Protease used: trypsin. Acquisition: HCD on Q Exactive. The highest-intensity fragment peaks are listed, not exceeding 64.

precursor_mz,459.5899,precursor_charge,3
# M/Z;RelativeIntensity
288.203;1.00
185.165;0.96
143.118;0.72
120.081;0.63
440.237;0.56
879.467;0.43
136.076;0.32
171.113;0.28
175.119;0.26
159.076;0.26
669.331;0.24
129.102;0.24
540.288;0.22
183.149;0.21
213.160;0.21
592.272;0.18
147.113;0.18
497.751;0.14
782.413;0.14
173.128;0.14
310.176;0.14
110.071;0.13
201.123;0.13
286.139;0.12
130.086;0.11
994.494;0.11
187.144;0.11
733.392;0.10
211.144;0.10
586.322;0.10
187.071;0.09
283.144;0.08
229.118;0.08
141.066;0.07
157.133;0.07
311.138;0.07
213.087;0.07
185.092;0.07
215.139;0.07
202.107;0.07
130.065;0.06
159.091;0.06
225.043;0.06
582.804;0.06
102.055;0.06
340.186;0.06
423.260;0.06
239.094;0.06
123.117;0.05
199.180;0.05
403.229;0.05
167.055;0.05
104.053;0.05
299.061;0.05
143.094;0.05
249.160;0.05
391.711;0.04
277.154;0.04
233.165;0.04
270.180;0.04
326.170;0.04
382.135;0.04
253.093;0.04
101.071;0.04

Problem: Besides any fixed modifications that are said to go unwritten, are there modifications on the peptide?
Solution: Negative.

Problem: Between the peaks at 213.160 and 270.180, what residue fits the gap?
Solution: Gap: 57.020 | Match: glycine (G) | Residue mass: 57.021

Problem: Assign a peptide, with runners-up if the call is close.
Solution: VLGIDPLEHDIR - very high, 99%

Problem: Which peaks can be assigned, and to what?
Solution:
ion	m/z
imm. E	102.06
imm. H	110.07
int. LG-CO	143.12
int. LG	171.11
y1	175.12
int. PL-CO	183.15
int. DP-CO	185.09
a2	185.17
int. ID-CO	201.12
int. PL	211.14
int. DP	213.09
b2	213.16
int. ID	229.12
int. HD	253.09
b3	270.18
int. GID	286.14
y2	288.20
int. IDP	326.17
int. PLE	340.19
int. EHD	382.14
y6++	391.71
y3	403.23
y7++	440.24
y8++	497.75
y4	540.29
y10++	582.80
int. PLEHD	592.27
y5	669.33
y6	782.41
y7	879.47
y8	994.49